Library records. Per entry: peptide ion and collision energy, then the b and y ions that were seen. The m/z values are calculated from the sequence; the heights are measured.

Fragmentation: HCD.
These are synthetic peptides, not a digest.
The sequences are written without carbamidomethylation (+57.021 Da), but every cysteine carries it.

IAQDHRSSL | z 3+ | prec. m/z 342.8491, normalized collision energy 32
110.071	29	imm. H
132.102	12	y1
219.134	5	y2
300.167	11	y5 2+
357.680	6	y6 2+
421.709	4	y7 2+
457.228	12	y8 2+
462.267	21	y4
599.326	100	y5
714.353	52	y6
842.411	4	y7

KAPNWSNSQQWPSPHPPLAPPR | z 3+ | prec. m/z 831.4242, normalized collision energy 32
175.119	8	y1
200.139	3	b2
272.172	4	y2
325.703	5	y6 2+
369.224	13	y3
374.229	25	y7 2+
411.235	3	b4
440.262	6	y4
442.759	4	y8 2+
491.285	6	y9 2+
583.327	17	y11 2+
650.398	21	y6
676.367	9	y12 2+
747.451	100	y7
798.389	5	b7
847.942	4	y15 2+
884.510	9	y8
948.479	16	y17 2+
981.563	22	y9
1013.480	6	b9
1041.519	7	y18 2+
1068.595	13	y10
1098.540	4	y19 2+
1141.538	14	b10
1147.067	5	y20 2+
1165.648	48	y11
1327.618	10	b11
1351.727	9	y12

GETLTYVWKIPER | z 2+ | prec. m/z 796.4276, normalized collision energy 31
175.119	35	y1
187.071	21	b2
288.119	53	b3
401.214	88	y3
414.740	6	y6 2+
464.274	3	y7 2+
502.251	12	b5
514.298	41	y4
545.806	12	y8 2+
596.330	21	y9 2+
642.393	41	y5
652.872	12	y10 2+
665.314	9	b6
703.396	15	y11 2+
828.473	100	y6
927.541	56	y7
950.462	3	b8
1090.604	53	y8
1191.652	68	y9
1304.736	12	y10

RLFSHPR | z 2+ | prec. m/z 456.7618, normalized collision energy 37
175.119	100	y1
270.192	4	b2
272.172	89	y2
321.180	5	b5 2+
409.231	15	y3
417.261	5	b3
496.263	34	y4
504.293	45	b4
641.352	99	b5
643.331	90	y5
738.405	14	b6
756.415	89	y6

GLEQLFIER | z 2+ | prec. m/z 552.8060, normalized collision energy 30
171.113	48	b2
175.119	13	y1
300.155	13	b3
304.162	29	y2
339.203	5	y5 2+
417.246	42	y3
428.214	9	b4
467.753	3	y7 2+
524.295	6	y8 2+
541.298	6	b5
564.314	100	y4
677.398	67	y5
688.366	3	b6
801.451	2	b7
805.457	58	y6
934.499	47	y7

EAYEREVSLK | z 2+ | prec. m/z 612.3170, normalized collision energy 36
147.113	100	y1
201.087	16	b2
260.197	30	y2
347.229	28	y3
364.150	3	b3
366.224	2	y6 2+
389.672	1	b6 2+
439.206	1	b7 2+
446.297	9	y4
493.193	1	b4
512.277	10	y8 2+
547.796	17	y9 2+
575.340	3	y5
649.294	11	b5
731.441	9	y6
778.337	23	b6
877.405	19	b7
964.437	56	b8
1023.547	21	y8
1077.521	23	b9
1094.584	10	y9

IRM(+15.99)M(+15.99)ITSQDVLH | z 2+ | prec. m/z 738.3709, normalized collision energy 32
156.077	100	y1
269.161	28	y2
270.192	2	b2
368.229	5	y3
483.256	2	y4
554.760	11	b9 2+
604.294	2	b10 2+
677.347	4	b5
698.347	3	y6
778.395	4	b6
799.394	2	y7
865.427	2	b7
993.486	2	b8
1108.513	16	b9
1207.581	6	b10
1320.665	6	b11

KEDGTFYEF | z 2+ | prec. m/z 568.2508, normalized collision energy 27
166.086	100	y1
258.145	3	b2
295.129	10	y2
373.172	3	b3
421.190	3	b7 2+
458.192	4	y3
485.711	2	b8 2+
531.241	10	b5
678.309	57	b6
841.373	70	b7
970.415	80	b8

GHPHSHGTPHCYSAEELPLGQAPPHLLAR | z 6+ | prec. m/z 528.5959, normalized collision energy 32
175.119	9	y1
195.088	56	b2
246.156	7	y2
292.140	1	b3
305.195	15	y5 2+
327.149	1	b6 2+
353.722	19	y6 2+
359.240	11	y3
402.248	90	y7 2+
402.505	5	b11 3+
406.183	1	b8 2+
423.919	47	y12 3+
429.199	4	b4
437.767	19	y8 2+
456.860	4	b12 3+
472.324	18	y4
485.871	6	b13 3+
501.796	1	y9 2+
509.550	8	b14 3+
516.231	3	b5
523.239	8	b10 2+
530.307	48	y10 2+
552.564	31	b15 3+
586.849	22	y11 2+
595.578	28	b16 3+
603.255	12	b11 2+
609.383	14	y5
635.375	26	y12 2+
653.290	4	b6
684.786	11	b12 2+
706.436	40	y6
710.312	3	b7
728.302	14	b13 2+
763.821	23	b14 2+
803.489	100	y7
811.359	9	b8
828.342	59	b15 2+
853.393	2	b24 3+
874.526	29	y8
892.863	59	b16 2+
913.454	1	y25 3+
1002.584	2	y9
1045.471	4	b10
1059.606	16	y10
1172.690	2	y11

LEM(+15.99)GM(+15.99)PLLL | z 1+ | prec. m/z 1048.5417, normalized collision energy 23
390.169	2	b3
447.191	3	b4
455.323	27	y4
594.226	83	b5
602.358	3	y5
659.380	3	y6
691.279	4	b6
804.363	43	b7
806.415	9	y7
917.447	100	b8
935.458	1	y8

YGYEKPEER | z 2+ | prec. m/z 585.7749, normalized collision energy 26
175.119	14	y1
221.092	15	b2
304.162	44	y2
329.680	4	y5 2+
384.155	21	b3
394.201	4	y6 2+
433.204	2	y3
475.733	46	y7 2+
504.243	64	y8 2+
513.198	30	b4
530.257	100	y4
641.293	11	b5
658.352	43	y5
787.394	34	y6
867.388	26	b7
950.458	11	y7
996.431	8	b8
1007.479	6	y8

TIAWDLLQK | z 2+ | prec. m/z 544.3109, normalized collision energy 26
147.113	2	y1
215.139	32	b2
275.171	3	y2
286.176	8	b3
388.255	3	y3
437.245	3	y7 2+
501.340	4	y4
616.366	11	y5
802.446	21	y6
873.483	100	y7
986.567	1	y8